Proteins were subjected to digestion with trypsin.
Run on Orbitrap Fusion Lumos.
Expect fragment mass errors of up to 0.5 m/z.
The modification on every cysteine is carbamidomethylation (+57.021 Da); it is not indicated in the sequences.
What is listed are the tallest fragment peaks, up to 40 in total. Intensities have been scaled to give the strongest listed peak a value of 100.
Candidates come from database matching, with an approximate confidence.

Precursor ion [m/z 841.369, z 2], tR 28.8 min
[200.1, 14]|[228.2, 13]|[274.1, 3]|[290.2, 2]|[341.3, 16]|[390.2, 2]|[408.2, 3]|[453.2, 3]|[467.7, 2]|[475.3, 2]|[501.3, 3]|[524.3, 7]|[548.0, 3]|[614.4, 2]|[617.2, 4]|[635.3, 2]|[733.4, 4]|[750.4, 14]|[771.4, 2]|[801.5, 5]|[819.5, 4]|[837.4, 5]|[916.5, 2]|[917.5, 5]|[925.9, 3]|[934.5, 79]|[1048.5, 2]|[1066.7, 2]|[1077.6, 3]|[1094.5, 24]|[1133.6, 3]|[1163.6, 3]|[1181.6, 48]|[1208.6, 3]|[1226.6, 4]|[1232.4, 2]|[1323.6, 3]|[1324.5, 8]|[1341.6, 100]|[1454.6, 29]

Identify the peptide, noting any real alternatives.
NLICSCPSPEAYRD, probability 99%

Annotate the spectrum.
y2 290.2, y3 453.2, y4 524.3, y6 750.4, y7 837.4, y8 934.5, y8++ 467.7, y9 1094.5, y10 1181.6, y11 1341.6, y12 1454.6, b2 228.2, b3 341.3, b4 501.3, y5-H2O 635.3, y6-NH3 733.4, y7-H2O 819.5, y8-H2O 916.5, y8-NH3 917.5, y9-NH3 1077.6, y10-H2O 1163.6, y11-H2O 1323.6, y11-NH3 1324.5, a2 200.1

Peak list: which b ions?
b2, b3 and b4.

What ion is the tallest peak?
That's y11 at m/z 1341.6, in other words the last 11 residues (CSCPSPEAYRD), charge 1+.

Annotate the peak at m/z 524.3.
The ion y4 accounts for m/z 524.3: the last 4 residues (AYRD), charge 1+.

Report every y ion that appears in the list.
y2, y3, y4, y6, y7, y8, y9, y10, y11 and y12.